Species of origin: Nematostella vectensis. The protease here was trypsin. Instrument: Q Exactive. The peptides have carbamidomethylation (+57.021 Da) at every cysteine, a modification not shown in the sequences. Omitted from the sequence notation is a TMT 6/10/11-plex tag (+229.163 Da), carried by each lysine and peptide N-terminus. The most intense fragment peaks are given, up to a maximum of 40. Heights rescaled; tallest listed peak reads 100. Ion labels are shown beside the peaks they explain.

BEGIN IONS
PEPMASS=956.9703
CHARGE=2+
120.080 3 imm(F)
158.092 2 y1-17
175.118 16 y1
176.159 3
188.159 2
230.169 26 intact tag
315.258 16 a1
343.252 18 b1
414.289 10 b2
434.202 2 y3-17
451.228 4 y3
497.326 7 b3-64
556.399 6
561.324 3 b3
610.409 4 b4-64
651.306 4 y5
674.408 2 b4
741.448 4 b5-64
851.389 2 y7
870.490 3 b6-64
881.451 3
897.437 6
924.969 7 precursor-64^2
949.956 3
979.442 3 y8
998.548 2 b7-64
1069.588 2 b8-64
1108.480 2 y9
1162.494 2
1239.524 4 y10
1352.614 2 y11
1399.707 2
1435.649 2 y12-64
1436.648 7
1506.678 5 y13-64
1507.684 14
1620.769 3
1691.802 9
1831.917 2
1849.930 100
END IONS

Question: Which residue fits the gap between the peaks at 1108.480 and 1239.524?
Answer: Difference 131.044, in line with methionine (M) (residue mass 131.040).

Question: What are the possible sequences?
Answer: IAM[+15.9949]IMEQAEAEFER
Assignment confidence: 0.99